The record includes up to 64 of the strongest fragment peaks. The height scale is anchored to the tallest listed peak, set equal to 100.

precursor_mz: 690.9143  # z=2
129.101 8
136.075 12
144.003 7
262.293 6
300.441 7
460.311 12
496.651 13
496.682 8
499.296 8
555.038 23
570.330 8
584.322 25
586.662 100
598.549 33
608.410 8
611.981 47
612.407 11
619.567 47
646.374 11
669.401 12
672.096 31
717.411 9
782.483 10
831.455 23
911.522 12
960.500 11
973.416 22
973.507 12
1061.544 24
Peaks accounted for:
| m/z | ion |
|---|---|
| 911.52 | y8 |
| 669.40 | y6 |
| 782.48 | y7 |
| 499.30 | y4 |
| 570.33 | y5 |
Sequence: LIDKELVAPNLR (90%)
Mods: none
Calculated monoisotopic mass: 1379.8136 Da
Matched intensity: 9%
Bond coverage: 5 of 11
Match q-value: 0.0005
From protein: DNA topoisomerase (SS50377_10197, V6M7K9)
Protein positions: 539-550
Protein's organism: Spironucleus salmonicida
Order not fixed by the main ion series: L1-K4, P9-R12
Likely co-fragmented peptide: GVYTENAADSLIK/2 at m/z 690.85, with y4 460.31, y6 646.37, y7 717.41, y8 831.46, y9 960.50, y10 1061.54

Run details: The biological source of the sample is Spironucleus salmonicida. Native anti-HA co-immunoprecipitation from wild-type and HA-CHC transgenic S. salmonicida trophozoites without cross-linking; SDS-PAGE, Instant blue staining, in-gel trypsin digestion; label-free LC-MS/MS on Orbitrap Fusion Lumos; Scaffold spectral-count filtering. Digestion enzyme: trypsin. Measurements were performed with Orbitrap Fusion Lumos as the instrument.